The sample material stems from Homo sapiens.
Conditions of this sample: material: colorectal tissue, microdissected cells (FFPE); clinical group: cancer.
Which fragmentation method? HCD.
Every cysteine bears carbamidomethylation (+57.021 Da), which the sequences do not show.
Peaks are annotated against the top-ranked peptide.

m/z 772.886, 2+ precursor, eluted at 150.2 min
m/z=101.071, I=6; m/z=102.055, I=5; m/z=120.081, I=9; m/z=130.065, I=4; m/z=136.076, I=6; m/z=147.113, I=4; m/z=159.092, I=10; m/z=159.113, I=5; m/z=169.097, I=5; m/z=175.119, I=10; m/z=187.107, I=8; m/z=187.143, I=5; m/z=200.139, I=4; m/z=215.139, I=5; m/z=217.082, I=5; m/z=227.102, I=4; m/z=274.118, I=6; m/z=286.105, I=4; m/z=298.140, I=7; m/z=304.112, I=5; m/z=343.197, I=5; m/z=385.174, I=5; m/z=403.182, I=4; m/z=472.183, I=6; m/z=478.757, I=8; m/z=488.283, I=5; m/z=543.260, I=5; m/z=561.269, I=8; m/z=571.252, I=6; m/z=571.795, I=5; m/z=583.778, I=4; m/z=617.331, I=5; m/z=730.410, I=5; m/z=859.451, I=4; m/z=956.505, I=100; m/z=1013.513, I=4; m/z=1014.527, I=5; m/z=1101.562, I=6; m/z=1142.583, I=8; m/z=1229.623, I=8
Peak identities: 956.505 [y8], 159.092 [immonium W], 175.119 [y1], 478.757 [y8^2+], 187.107 [b2], 1142.583 [y9], 1229.623 [y10], 298.140 [b3-18], 274.118 [SW internal], 571.252 [b5-18], 488.283 [y4], 159.113 [a2], 571.795 [y9^2+], 730.410 [y6], 617.331 [y5], 385.174 [b4-18], 304.112 [SES internal], 102.055 [immonium E], 217.082 [SE internal], 169.097 [b2-18], 859.451 [y7], 227.102 [PE internal], 286.105 [SES-18 internal], 403.182 [b4]
ID: VSESWPELELAER (prob. 99%)
Share of listed intensity explained: 74%
Protein: Leucine-rich repeat-containing protein 47 (LRRC47, Q8N1G4)
Taxon: Homo sapiens
Observed mass: 1543.757 Da
Order not fixed by the main ion series: V1-S2, L10-E12